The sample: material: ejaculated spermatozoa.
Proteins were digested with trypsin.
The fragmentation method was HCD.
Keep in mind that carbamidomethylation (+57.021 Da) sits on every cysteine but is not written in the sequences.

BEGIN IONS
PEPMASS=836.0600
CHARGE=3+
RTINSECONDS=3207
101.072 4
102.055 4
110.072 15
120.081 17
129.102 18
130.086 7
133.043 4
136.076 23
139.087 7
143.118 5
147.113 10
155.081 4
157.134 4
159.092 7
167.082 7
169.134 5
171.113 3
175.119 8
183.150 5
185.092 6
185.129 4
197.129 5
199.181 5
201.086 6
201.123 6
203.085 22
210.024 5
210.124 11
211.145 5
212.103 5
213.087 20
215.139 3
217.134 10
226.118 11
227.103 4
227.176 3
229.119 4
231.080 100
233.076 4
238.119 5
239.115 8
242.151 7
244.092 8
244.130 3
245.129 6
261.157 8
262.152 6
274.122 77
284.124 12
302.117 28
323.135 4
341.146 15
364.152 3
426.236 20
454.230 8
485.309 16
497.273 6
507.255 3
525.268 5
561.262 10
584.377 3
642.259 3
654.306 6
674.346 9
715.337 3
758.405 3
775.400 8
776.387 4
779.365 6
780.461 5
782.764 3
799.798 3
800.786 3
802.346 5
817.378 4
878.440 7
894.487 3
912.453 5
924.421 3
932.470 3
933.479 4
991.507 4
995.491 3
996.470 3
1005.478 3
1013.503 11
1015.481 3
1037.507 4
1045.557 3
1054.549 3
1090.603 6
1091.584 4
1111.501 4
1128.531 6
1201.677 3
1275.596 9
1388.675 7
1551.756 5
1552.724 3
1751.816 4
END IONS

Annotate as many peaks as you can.
147.11 [y(1)+ +K] | 261.16 [y(2)+ +N] | 561.26 [y(5)+ +GNE] | 674.35 [y(6)+ +L] | 775.40 [y(7)+ +T] | 912.45 [y(8)+ +H] | 1013.50 [y(9)+ +T] | 507.26 [y(9)++] | 1128.53 [y(10)+ +D] | 1275.60 [y(11)+ +F] | 1388.68 [y(12)+ +L] | 1551.76 [y(13)+ +Y] | 776.39 [y(13)++] | 1751.82 [y(15)+ +AE] | 231.08 [b(2)+ +(ac)-MG] | 302.12 [b(3)+ +A] | 642.26 [b(7)+] | 129.10 [y(1)-H2O+] | 130.09 [y(1)-NH3+] | 244.13 [y(2)-NH3+] | 995.49 [y(9)-H2O+] | 996.47 [y(9)-NH3+] | 1111.50 [y(10)-NH3+] | 203.09 [a(2)+] | 274.12 [a(3)+] | 143.12 [internal GL-CO] | 157.13 [internal LA-CO] | 171.11 [internal GL] | 185.09 [internal PD-CO] | 185.13 [internal LA] | 197.13 [internal TL-H2O] | 201.09 [internal AE] | 213.09 [internal PD] | 215.14 [internal TL] | 226.12 [internal GAP] | 239.12 [internal TH] | 242.15 [internal AGL] | 244.09 [internal NE] | 284.12 [internal APD] | 341.15 [internal GAPD] | 364.15 [internal AEY] | 454.23 [internal PDAGL] | 525.27 [internal PDAGLA] | 102.06 [E immonium] | 110.07 [H immonium] | 120.08 [F immonium] | 136.08 [Y immonium]

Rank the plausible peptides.
(ac)-MGAPDAGLAEYLFDTHTLGNENK (prob. 99%)